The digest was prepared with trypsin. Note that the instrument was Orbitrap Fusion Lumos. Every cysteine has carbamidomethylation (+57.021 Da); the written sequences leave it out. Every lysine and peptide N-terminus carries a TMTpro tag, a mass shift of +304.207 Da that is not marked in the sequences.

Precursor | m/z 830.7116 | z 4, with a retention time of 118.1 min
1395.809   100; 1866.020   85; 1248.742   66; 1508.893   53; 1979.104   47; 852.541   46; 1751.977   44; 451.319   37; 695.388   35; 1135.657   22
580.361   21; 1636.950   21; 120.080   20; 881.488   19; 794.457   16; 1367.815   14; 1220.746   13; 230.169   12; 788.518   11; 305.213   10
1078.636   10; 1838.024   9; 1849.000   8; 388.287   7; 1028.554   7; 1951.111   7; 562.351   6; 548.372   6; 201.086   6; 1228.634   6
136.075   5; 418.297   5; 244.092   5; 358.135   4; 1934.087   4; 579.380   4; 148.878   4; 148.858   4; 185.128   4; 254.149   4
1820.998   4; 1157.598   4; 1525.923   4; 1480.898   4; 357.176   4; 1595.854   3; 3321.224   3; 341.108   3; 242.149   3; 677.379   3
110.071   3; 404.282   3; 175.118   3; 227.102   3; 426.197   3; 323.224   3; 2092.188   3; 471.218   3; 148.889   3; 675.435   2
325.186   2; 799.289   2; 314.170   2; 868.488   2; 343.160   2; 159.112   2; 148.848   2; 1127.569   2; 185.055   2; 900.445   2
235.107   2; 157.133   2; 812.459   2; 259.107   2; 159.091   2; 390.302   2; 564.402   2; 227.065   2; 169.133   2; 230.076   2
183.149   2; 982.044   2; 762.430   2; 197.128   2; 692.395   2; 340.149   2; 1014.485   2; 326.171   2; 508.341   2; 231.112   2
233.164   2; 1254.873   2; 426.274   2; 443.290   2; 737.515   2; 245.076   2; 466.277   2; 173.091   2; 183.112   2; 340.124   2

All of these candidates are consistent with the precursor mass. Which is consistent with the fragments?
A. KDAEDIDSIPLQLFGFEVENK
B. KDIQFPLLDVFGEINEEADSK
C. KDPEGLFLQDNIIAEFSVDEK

Option C.

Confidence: firm
Fragment matches: {"b7": 1395.809, "b11": 1866.020, "b6": 1248.742, "b8": 1508.893, "b12": 1979.104, "b2": 852.541, "b10": 1751.977, "y1": 451.319, "y3": 695.388, "b5": 1135.657, "y2": 580.361, "b9": 1636.950, "immonium F": 120.080, "y5": 881.488, "y4": 794.457, "a7": 1367.815, "a6": 1220.746, "cleaved tag": 305.213, "b4": 1078.636, "a11": 1838.024, "b11-NH3": 1849.000, "y6": 1028.554, "a12": 1951.111, "y2-H2O": 562.351, "internal-AE": 201.086, "y8": 1228.634, "internal-QD": 244.092, "internal-QDN": 358.135, "internal-IA": 185.128, "y7": 1157.598, "a8": 1480.898, "internal-LQD": 357.176, "internal-LQ": 242.149, "y3-H2O": 677.379, "internal-PE": 227.102, "b13": 2092.188, "internal-LQDN": 471.218, "internal-IAE": 314.170, "internal-DNI": 343.160, "internal-FS": 235.107, "internal-IA-CO": 157.133, "internal-DE-H2O": 227.065, "internal-DN": 230.076, "b1": 737.515, "internal-DE": 245.076, "internal-AE-CO": 173.091}